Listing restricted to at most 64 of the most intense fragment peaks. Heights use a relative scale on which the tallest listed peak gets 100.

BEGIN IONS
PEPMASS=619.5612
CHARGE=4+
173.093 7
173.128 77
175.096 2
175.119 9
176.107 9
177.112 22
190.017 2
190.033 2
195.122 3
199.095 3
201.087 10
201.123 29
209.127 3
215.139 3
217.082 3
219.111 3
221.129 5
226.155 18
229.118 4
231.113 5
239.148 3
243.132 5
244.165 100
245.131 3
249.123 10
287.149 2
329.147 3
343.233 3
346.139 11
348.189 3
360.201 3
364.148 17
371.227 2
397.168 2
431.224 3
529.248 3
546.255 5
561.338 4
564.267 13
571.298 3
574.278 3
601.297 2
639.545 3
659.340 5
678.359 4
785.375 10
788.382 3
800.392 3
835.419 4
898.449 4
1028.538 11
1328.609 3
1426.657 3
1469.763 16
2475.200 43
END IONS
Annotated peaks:
* 173.093 = EA-CO internal
* 173.128 = a_2
* 201.087 = EA internal
* 201.123 = b_2
* 215.139 = LE-CO internal
* 217.082 = TD internal
* 219.111 = AF internal
* 221.129 = FT-CO internal
* 226.155 = y_2-H2O
* 229.118 = DL internal
* 231.113 = FT-H2O internal
* 243.132 = LE internal
* 244.165 = y_2
* 249.123 = FT internal
* 329.147 = NDV internal
* 343.233 = y_3
* 346.139 = FTD-H2O internal
* 348.189 = b_3
* 364.148 = FTD internal
* 431.224 = b_4-H2O
* 546.255 = b_5-H2O
* 561.338 = y_5
* 564.267 = b_5
* 659.340 = b_6-H2O
* 678.359 = y_12(2+)
* 788.382 = b_7-H2O
* 835.419 = y_15(2+)
* 1028.538 = y_9
* 1469.763 = y_13
Candidates, best first:
  SLFTDLEAENDVLHC[Carbamidomethyl]VAFAVPK, probability 90%
Backbone bonds with an ion: 10 of 21; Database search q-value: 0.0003; From protein: Alpha-2-macroglobulin (A2M, P01023); Precursor neutral mass: 2474.216 Da; Order not shown by the fragments: S1-L2, T4-D5, L6-E7, A8-E9, D11-L13, H14-A17, F18-A19, P21-K22

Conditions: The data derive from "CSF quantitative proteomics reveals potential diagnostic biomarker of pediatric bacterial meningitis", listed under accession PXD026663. The material is from Homo sapiens. Recorded for this sample: material: cerebrospinal fluid. Digestion enzyme: trypsin. The instrument in this experiment was Q Exactive. Fragment peaks have been charge-reduced to 1+ wherever their charge could be determined.